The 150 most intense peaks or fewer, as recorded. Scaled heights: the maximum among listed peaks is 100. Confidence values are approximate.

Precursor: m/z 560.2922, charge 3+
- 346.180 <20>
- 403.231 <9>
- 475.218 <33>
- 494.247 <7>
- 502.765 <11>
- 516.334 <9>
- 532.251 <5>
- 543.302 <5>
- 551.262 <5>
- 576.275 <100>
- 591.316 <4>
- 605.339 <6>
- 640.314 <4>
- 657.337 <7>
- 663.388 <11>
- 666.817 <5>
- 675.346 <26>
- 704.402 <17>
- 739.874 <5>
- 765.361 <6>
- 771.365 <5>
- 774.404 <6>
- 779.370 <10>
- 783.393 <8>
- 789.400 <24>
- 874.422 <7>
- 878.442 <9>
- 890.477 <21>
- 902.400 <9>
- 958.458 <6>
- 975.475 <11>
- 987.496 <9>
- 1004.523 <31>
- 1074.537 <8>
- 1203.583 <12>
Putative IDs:
- LSFKEVWNVTEGNR - 99%
PTMs: none
Monoisotopic mass: 1677.8475 Da
Mass error: +4.3 ppm
Share of listed intensity explained: 70%
Bonds covered: 9 of 13
Organism: Arabidopsis thaliana
Order not shown by the fragments: F3-K4, T10-E11, G12-R14
Fragment annotation: 576.28 (y5+), 1004.52 (b8+), 675.35 (y6+), 789.40 (y7+), 890.48 (b7+), 346.18 (y3+), 704.40 (b6+), 1203.58 (y10+), 975.48 (y8+), 502.77 (b8++), 987.50 (b8-NH3+), 1074.54 (y9+), 783.39 (y13++), 494.25 (b8-NH3++), 657.34 (y6-H2O+), 605.34 (b5+), 739.87 (y12++), 543.30 (b9-H2O++)

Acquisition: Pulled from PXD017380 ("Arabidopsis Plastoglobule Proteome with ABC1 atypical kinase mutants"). This one is from Arabidopsis thaliana. Sample details: strain: Col-0; time: 2.5 weeks growth; medium: soil, 16 hour photoperiod. Proteins were digested with trypsin. Instrument used: Q Exactive.